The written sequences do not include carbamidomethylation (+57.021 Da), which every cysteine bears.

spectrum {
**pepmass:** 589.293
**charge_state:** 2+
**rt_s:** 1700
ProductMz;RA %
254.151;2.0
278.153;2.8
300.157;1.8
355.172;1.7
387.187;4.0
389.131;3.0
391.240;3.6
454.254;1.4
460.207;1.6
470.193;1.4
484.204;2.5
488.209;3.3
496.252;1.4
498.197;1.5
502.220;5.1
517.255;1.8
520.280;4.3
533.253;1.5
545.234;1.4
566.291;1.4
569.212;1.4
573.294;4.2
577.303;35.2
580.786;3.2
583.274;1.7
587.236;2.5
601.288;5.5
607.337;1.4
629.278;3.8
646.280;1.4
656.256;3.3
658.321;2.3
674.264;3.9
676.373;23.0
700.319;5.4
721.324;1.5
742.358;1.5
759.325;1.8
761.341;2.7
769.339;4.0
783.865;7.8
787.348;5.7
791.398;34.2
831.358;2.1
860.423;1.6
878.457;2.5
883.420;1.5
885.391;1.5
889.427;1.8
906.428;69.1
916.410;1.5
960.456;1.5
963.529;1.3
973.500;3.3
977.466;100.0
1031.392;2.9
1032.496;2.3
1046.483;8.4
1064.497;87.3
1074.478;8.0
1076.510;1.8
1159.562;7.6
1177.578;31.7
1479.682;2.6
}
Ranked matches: {"LSADDVGELMK": "very high"}
Chemical formula: C49H84N12O19S; Theoretical neutral mass: 1176.5696 Da; Intensity explained: 81%; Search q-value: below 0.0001; From protein: Mitochondrial Carrier (MC) Family (AM587_10010951, W2IVK9); Location: 62-72; Protein's organism: Phytophthora nicotianae
Interpreted peaks: [(254.151, "b3-H2O"), (278.153, "y2"), (300.157, "internal GEL"), (387.187, "b4"), (389.131, "internal SADD"), (391.240, "y3"), (484.204, "b5-H2O"), (502.220, "b5"), (520.280, "y4"), (573.294, "a6"), (577.303, "y5"), (580.786, "parent-NH3++"), (583.274, "b6-H2O"), (601.288, "b6"), (676.373, "y6"), (769.339, "b8-H2O"), (787.348, "b8"), (791.398, "y7"), (906.428, "y8"), (977.466, "y9"), (1046.483, "y10-H2O"), (1064.497, "y10"), (1177.578, "parent")]

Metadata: The biological material was derived from Phytophthora nicotianae. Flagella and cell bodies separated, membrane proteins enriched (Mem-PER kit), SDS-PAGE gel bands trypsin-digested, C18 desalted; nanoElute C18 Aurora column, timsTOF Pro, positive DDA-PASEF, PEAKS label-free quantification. The sample: material: zoospore flagella membrane fraction; time: zoospore stage; medium: V8 liquid medium, then 2% water agar for 7 days, zoospores released in water; extract: membrane-enriched (Mem-PER), SDS-PAGE gel band in-gel tryptic digest. enzyme=trypsin. Data were collected on timsTOF Pro.